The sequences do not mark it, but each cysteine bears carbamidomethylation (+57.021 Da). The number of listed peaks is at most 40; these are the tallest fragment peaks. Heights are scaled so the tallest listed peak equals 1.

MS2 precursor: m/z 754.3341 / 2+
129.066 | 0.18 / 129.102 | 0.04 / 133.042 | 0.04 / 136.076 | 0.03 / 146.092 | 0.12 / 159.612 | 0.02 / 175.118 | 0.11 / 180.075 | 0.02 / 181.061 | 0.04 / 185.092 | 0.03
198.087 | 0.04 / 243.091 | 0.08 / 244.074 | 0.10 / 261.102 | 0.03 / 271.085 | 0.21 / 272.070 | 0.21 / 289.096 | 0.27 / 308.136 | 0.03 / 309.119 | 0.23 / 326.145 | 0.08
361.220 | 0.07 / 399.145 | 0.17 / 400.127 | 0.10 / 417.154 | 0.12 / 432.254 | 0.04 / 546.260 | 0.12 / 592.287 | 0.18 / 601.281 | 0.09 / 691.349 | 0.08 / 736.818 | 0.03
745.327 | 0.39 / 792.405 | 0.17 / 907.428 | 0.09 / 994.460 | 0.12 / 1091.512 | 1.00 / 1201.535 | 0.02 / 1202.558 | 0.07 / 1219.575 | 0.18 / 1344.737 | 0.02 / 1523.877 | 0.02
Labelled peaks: 175.118 is y1+ | 361.220 is y3+ | 432.254 is y4+ | 592.287 is y5+ | 691.349 is y6+ | 792.405 is y7+ | 907.428 is y8+ | 994.460 is y9+ | 1091.512 is y10+ | 546.260 is y10++ | 1219.575 is y11+ | 289.096 is b2+ | 417.154 is b3+ | 601.281 is y11-H2O++ | 271.085 is b2-H2O+ | 272.070 is b2-NH3+ | 399.145 is b3-H2O+ | 400.127 is b3-NH3+ | 261.102 is a2+ | 745.327 is p-H2O++ | 185.092 is int. PS | 133.042 is imm(C(cam))
Proposed peptides:
- QCQPSDTVCASVR [secure]
Molecular formula: C58H98N20O23S2 | Monoisotopic mass: 1506.6555 Da | Intensity explained: 76% | Backbone bonds with an ion: 10 of 12 | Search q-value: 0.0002 | Taxon: Homo sapiens | Measured neutral mass: 1506.654 Da

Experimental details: The specimen is from Homo sapiens. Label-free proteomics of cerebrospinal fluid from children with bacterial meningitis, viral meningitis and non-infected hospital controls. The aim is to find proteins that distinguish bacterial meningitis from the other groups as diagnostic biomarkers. The protease used was trypsin. These spectra were measured on Q Exactive. The peak lists were processed by MaxQuant, which moves fragments of known charge to their 1+ m/z.